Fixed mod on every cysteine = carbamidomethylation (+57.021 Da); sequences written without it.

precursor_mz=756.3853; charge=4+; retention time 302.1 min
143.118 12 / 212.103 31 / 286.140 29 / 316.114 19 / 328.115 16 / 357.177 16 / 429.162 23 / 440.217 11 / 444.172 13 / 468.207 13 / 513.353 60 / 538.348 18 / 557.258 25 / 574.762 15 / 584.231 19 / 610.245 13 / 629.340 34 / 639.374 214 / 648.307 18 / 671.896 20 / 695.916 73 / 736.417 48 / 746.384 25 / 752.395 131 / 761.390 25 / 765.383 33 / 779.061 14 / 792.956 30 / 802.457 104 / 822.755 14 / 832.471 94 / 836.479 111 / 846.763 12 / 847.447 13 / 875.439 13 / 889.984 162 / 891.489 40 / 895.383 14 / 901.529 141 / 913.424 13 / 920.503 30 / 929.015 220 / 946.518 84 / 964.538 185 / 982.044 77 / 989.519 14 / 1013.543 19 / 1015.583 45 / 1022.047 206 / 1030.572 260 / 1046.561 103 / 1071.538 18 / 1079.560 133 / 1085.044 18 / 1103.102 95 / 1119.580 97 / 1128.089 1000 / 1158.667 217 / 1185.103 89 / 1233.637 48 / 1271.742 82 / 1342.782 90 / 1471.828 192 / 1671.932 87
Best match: GLDAEAPNPDDAGQSIEALKEVYTHLLR
Match probability: 0.99
PTMs: none
Elemental formula: C131H208N36O46
Mass error: +2.6 ppm
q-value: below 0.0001
Organism: Toxoplasma gondii
Neutral mass: 3021.512 Da
Peaks accounted for: 143.118: a(2), 212.103: PN internal, 286.140: b(3), 316.114: DAE internal, 328.115: PDD internal, 357.177: b(4), 468.207: b(5)-H2O, 538.348: y(4), 557.258: b(6), 584.231: PDDAGQ internal, 610.245: PNPDDA internal, 671.896: y(11) 2+, 736.417: y(12) 2+, 752.395: y(20) 3+, 792.956: y(13) 2+, 802.457: y(6), 822.755: y(22) 3+, 836.479: y(14) 2+, 891.489: y(15)-H2O 2+, 901.529: y(7), 920.503: y(16)-NH3 2+, 929.015: y(16) 2+, 964.538: y(17) 2+, 1013.543: y(8)-NH3, 1022.047: y(18) 2+, 1030.572: y(8), 1079.560: y(19) 2+, 1119.580: y(20)-NH3 2+, 1128.089: y(20) 2+, 1158.667: y(9), 1185.103: y(21) 2+, 1233.637: y(22) 2+, 1271.742: y(10), 1342.782: y(11), 1471.828: y(12), 1671.932: y(14)

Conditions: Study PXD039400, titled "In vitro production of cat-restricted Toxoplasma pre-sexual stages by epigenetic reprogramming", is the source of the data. The study's record names Homo sapiens and Toxoplasma gondii RH. The sample: strain: RH AP2XII-1 mAID / AP2XI-2 mAID; material: infected human foreskin fibroblast cells; genotype: AP2XII-1 and AP2XI-2 conditional double knockdown (auxin-inducible degron); treatment: indole-3-acetic acid (AP2 depletion); time: 48 h; medium: DMEM with 10% fetal bovine serum. Enzyme used for proteolysis: trypsin. The mass spectrometer was Q Exactive HF.